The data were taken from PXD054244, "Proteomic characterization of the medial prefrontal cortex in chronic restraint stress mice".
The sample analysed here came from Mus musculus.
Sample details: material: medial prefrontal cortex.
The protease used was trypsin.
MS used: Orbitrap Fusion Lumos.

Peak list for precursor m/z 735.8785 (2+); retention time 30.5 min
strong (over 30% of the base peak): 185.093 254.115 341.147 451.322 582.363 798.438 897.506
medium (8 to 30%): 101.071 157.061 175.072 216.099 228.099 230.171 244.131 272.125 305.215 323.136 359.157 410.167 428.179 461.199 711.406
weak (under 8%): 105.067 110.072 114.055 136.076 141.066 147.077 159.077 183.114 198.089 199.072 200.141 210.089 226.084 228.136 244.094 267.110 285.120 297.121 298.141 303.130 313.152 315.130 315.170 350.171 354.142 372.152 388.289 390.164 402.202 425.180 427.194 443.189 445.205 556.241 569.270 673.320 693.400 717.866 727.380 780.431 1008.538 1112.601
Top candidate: (ac)-AASSSQVSEMK(tmtpro), confident
Mods: acetylation on the N-terminus and a TMTpro tag on K11 | Molecular formula: C54[13C]7H104N14[15N]2O23S | Monoisotopic mass: 1469.7356 Da | Precursor error: +4.6 ppm | Matched intensity: 79% | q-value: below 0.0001 | Protein match: Proline-rich transmembrane protein 2 (Prrt2, E9PUL5) | Organism: Mus musculus | Residues the ladder does not order: S5-Q6
Peak annotations: y1 = 451.32; y2 = 582.36; y3 = 711.41; y4 = 798.44; y5 = 897.51; y7 = 1112.60; b1 = 114.06; b2 = 185.09; b3 = 272.13; b4 = 359.16; b7 = 673.32; y3-H2O = 693.40; y4-H2O = 780.43; y6-NH3 = 1008.54; b3-H2O = 254.12; b4-H2O = 341.15; b5-H2O = 428.18; b6-H2O = 556.24; a3 = 244.13; int AS-H2O = 141.07; int SS-CO = 147.08; int SS-H2O = 157.06; int AS = 159.08; int SS = 175.07; int SQ-H2O = 198.09; int QV-CO = 200.14; int SQ = 216.10; int QV = 228.14; int SSQ-H2O = 285.12; int SSQ = 303.13; int SQV = 315.17; int SSSQ = 390.16; int SSQV = 402.20; imm. Q = 101.07; intact tag = 305.22